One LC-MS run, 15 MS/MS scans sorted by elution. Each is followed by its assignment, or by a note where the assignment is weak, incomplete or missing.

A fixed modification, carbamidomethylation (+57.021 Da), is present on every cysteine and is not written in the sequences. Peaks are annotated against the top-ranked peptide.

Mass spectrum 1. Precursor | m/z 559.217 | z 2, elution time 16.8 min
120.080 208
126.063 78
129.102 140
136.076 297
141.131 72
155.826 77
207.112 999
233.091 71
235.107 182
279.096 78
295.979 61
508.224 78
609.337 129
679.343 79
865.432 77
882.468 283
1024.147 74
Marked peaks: 136.076 = imm Y | 279.096 = b2 | 508.224 = y4
Ranked matches: {"YDEMADAM(+15.99)R": "medium, 75%", "YDEM(+15.99)ADAMR": "very low, 15%"}
Too few site-determining ions to place the modification firmly.

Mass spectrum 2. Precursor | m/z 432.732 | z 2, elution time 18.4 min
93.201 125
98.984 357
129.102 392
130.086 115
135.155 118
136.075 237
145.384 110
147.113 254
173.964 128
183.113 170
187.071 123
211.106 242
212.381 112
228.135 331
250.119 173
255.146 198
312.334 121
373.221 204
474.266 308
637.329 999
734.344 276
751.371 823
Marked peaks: 136.075 = imm Y | 211.106 = b2-NH3 | 228.135 = b2 | 255.146 = y2-NH3 | 373.221 = y3 | 474.266 = y4 | 637.329 = y5 | 734.344 = y6-NH3 | 751.371 = y6
Ranked matches: {"INYTTPR": "fairly high, 95%"}
Formula: C38H61N11O12 | Stretches of unproven order: T5-R7

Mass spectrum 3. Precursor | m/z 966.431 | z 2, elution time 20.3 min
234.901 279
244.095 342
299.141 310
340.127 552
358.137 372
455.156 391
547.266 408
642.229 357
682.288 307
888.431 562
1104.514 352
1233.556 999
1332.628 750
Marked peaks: 244.095 = b2 | 340.127 = b3-H2O | 358.137 = b3 | 455.156 = b4-NH3 | 547.266 = y5 | 682.288 = b6-NH3 | 888.431 = y8 | 1104.514 = y10 | 1233.556 = y11 | 1332.628 = y12
Ranked matches: {"ENNNQVETDNLNGDVEK": "fairly high, 90%"}
Formula: C76H122N24O35 | Stretches of unproven order: E1-N2, N4-Q5, T8-D9, N10-N12, G13-K17

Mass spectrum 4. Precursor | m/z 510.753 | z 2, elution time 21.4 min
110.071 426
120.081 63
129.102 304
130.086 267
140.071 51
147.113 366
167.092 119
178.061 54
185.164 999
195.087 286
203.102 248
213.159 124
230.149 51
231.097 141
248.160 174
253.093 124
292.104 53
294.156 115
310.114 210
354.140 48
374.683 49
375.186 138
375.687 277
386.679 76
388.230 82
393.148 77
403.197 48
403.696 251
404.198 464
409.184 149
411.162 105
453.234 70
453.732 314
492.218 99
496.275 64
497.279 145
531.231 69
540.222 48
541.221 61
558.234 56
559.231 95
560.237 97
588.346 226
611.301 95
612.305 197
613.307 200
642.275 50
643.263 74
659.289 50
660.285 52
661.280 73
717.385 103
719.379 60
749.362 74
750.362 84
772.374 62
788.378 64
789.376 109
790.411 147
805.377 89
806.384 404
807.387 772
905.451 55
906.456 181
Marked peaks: 129.102 = y1-H2O | 130.086 = y1-NH3 | 147.113 = y1 | 203.102 = a2 | 231.097 = b2 | 719.379 = y6 | 790.411 = y7
Ranked matches: {"TEAAEQMLK": "fairly high, 90%"}
Formula: C42H73N11O16S | Stretches of unproven order: T1-E2, A4-L8

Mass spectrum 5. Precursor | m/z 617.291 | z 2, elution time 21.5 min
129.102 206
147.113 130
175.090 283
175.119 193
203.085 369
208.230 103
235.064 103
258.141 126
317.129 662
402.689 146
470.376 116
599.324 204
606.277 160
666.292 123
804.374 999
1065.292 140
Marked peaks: 129.102 = y1-H2O | 147.113 = y1 | 175.090 = a2 | 203.085 = b2 | 317.129 = b3 | 402.689 = y7²⁺ | 606.277 = y5 | 804.374 = y7
Ranked matches: {"AMNLPTSDEQK": "high, 99%"}
Formula: C50H84N14O20S | Stretches of unproven order: A1-M2, P5-T6, S7-Q10

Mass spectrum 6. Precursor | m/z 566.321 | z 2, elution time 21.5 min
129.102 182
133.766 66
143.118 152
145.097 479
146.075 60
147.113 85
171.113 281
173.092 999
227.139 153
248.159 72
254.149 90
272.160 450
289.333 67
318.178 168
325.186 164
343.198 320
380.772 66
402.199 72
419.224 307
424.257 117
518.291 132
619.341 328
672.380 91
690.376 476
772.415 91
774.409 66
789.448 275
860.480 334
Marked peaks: 129.102 = y1-H2O | 143.118 = int. AV-CO | 145.097 = a2 | 147.113 = y1 | 171.113 = int. AV | 173.092 = b2 | 254.149 = b3-H2O | 272.160 = b3 | 318.178 = y3 | 325.186 = b4-H2O | 343.198 = b4 | 402.199 = y4-NH3 | 419.224 = y4 | 424.257 = b5-H2O | 518.291 = y5 | 619.341 = y6 | 690.376 = y7 | 772.415 = y8-NH3 | 789.448 = y8 | 860.480 = y9
Ranked matches: {"TAVAVATVTNGK": "high, 99%"}
Formula: C48H86N14O17 | Stretches of unproven order: T1-A2, N10-G11

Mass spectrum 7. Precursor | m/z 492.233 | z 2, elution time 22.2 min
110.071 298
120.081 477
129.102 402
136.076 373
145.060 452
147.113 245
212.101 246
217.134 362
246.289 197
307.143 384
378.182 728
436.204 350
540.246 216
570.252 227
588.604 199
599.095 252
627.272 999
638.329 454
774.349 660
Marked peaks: 120.081 = imm F | 129.102 = y1-H2O | 145.060 = b2 | 147.113 = y1 | 307.143 = y2 | 378.182 = y3 | 638.329 = y5
Ranked matches: {"SGSNFLACK": "high, 99%"}
Formula: C41H66N12O14S | Stretches of unproven order: S1-G2, S3-N4, F5-L6

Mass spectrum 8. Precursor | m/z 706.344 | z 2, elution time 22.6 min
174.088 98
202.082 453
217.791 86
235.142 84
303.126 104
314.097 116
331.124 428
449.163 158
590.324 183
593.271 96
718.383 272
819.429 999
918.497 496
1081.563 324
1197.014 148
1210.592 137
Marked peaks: 174.088 = a2 | 202.082 = b2 | 303.126 = a3 | 314.097 = b3-NH3 | 331.124 = b3 | 590.324 = y5 | 718.383 = y6 | 819.429 = y7 | 918.497 = y8 | 1081.563 = y9
Ranked matches: {"SNEYVTQLNSTR": "high, 99%"}
Formula: C58H94N18O23 | Stretches of unproven order: S1-N2, L8-R12

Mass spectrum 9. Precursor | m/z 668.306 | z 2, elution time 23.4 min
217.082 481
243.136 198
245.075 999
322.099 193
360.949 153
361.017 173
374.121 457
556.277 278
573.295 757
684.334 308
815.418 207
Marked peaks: 217.082 = a2 | 243.136 = int. IE | 245.075 = b2 | 374.121 = b3 | 556.277 = y5-NH3 | 573.295 = y5 | 684.334 = y6-H2O | 815.418 = y7
Ranked matches: {"DEEFIEPNNTK": "fairly high, 90%"}
Formula: C57H86N14O23 | Stretches of unproven order: D1-E2, I5-E6, P7-K11

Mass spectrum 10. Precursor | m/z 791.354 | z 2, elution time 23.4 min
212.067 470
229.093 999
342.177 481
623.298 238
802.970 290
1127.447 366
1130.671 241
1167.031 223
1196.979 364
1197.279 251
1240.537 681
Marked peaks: 212.067 = b2-NH3 | 229.093 = b2 | 342.177 = b3 | 1127.447 = y9 | 1240.537 = y10
Ranked matches: {"NNILDNNEDYETK": "fairly high, 90%"}
Formula: C65H100N18O28 | Stretches of unproven order: D5-K13

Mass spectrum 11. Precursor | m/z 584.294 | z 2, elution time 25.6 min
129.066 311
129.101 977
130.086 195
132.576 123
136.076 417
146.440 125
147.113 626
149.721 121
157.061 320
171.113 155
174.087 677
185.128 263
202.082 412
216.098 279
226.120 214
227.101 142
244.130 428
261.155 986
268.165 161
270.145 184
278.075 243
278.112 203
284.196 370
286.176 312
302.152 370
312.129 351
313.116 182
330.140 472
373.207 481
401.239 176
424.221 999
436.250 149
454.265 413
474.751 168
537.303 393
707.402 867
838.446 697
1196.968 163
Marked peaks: 129.101 = y1-H2O | 130.086 = y1-NH3 | 136.076 = imm Y | 147.113 = y1 | 171.113 = int. GL | 174.087 = a2 | 202.082 = b2 | 216.098 = int. SQ | 244.130 = y2-NH3 | 261.155 = y2 | 278.112 = int. YN | 284.196 = int. GLI | 302.152 = int. MGL | 312.129 = b3-H2O | 313.116 = b3-NH3 | 330.140 = b3 | 424.221 = y3 | 537.303 = y4 | 707.402 = y6 | 838.446 = y7
Ranked matches: {"NSQMGLIYNK": "high, 99%"}
Formula: C50H82N14O16S | Stretches of unproven order: N1-S2, G5-L6

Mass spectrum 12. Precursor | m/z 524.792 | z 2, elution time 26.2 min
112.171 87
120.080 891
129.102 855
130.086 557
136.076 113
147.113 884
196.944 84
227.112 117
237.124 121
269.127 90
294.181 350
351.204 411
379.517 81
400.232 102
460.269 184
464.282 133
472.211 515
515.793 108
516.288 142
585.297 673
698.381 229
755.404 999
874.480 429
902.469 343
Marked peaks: 120.080 = imm F | 129.102 = y1-H2O | 130.086 = y1-NH3 | 147.113 = y1 | 269.127 = b2-NH3 | 294.181 = y2 | 351.204 = y3 | 460.269 = y8²⁺ | 464.282 = y4 | 472.211 = b4 | 515.793 = prec-H2O²⁺ | 585.297 = b5 | 698.381 = b6 | 755.404 = b7 | 874.480 = a8 | 902.469 = b8
Ranked matches: {"ERADIIGFK": "high, 99%"}
Formula: C47H77N13O14 | Stretches of unproven order: R2-D4

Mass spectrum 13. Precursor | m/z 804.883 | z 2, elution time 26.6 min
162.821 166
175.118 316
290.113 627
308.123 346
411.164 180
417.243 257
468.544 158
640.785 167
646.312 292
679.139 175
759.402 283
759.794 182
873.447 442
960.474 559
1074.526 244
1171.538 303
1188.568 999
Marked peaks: 175.118 = y1 | 290.113 = b3-H2O | 308.123 = b3 | 417.243 = y3 | 646.312 = y5 | 759.402 = y6 | 873.447 = y7 | 960.474 = y8 | 1074.526 = y9 | 1171.538 = y10-NH3 | 1188.568 = y10
Ranked matches: {"GSYINNSNINDELR": "high, 99%"}
Formula: C66H105N21O26 | Stretches of unproven order: G1-Y3, N10-D11, E12-L13

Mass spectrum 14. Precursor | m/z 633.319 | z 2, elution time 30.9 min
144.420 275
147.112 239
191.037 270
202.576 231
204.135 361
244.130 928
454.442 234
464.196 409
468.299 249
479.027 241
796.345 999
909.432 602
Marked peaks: 147.112 = y1 | 244.130 = b3 | 464.196 = y4 | 796.345 = y7 | 909.432 = y8
Ranked matches: {"SGVIIANFSDDK": "fairly high, 90%"}
Formula: C55H88N14O20 | Stretches of unproven order: S1-V3, A6-F8, S9-D11

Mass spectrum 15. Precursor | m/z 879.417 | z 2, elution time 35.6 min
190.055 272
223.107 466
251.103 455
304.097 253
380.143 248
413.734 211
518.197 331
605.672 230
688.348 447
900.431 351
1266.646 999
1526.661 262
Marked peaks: 190.055 = b1 | 304.097 = b2 | 518.197 = b4 | 688.348 = y6 | 900.431 = y8
Ranked matches: {"(+42.01)-M(+15.99)NVDLLNPDPVEESK": "fairly high, 90%"}
Formula: C74H120N18O29S | Stretches of unproven order: V3-D4, L5-N7, P8-D9, P10-K15

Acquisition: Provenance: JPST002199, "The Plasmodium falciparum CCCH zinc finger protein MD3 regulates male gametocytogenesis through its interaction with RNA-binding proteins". Recorded for this sample: organism: Plasmodium falciparum. The protein sample was treated with trypsin for digestion. The technique used to fragment the peptides was HCD.